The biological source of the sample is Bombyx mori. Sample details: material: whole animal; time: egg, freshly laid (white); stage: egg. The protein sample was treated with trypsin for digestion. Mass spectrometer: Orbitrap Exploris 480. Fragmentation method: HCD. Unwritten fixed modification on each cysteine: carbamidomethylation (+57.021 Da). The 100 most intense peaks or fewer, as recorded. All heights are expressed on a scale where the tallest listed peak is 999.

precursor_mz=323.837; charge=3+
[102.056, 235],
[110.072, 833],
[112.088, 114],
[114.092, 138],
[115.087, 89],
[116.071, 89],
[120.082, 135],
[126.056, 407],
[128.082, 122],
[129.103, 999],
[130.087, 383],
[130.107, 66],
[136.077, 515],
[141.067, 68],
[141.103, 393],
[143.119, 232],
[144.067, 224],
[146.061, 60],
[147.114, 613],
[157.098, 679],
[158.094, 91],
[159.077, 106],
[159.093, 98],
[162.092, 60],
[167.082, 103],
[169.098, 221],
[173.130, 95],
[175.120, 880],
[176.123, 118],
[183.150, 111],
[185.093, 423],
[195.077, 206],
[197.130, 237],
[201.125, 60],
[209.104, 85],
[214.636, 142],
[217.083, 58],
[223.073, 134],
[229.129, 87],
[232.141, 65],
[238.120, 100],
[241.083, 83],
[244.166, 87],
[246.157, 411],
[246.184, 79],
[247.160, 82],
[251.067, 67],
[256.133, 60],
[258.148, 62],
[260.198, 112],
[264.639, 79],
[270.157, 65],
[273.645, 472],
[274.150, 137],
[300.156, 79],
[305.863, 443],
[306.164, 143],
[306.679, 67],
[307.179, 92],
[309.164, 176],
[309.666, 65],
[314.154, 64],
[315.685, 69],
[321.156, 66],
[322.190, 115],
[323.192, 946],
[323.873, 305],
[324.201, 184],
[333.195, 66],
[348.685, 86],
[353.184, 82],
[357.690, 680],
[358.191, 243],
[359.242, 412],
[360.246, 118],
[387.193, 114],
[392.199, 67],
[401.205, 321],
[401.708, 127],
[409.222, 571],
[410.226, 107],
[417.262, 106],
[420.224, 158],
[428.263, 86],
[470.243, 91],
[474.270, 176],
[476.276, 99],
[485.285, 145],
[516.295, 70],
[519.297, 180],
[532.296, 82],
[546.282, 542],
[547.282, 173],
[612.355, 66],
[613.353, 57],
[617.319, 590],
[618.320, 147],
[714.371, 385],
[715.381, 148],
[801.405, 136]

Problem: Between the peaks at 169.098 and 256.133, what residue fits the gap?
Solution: With a residue mass of 87.032, serine (S) matches the gap of 87.035.

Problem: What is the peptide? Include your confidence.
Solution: APSPAHSFR
Assignment confidence: confident, 99%

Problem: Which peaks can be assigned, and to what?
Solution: y1 at 175.120 | y2 at 322.190 | y3 at 409.222 | y4 at 546.282 | y4^2 at 273.645 | y5 at 617.319 | y5^2 at 309.164 | y6 at 714.371 | y6^2 at 357.690 | y7 at 801.405 | y7^2 at 401.205 | b2 at 169.098 | b3 at 256.133 | b4 at 353.184 | y1-NH3 at 158.094 | y3-NH3 at 392.199 | y4-H2O^2 at 264.639 | y5-H2O^2 at 300.156 | y6-H2O^2 at 348.685 | b3-H2O at 238.120 | a2 at 141.103 | imm H at 110.072 | imm R-NH3 at 112.088 | imm F at 120.082 | y1 iso1 at 176.123 | y5^2 iso1 at 309.666 | y6^2 iso1 at 358.191 | y7^2 iso1 at 401.708 | y3 iso1 at 410.226 | y4 iso1 at 547.282 | y5 iso1 at 618.320 | y6 iso1 at 715.381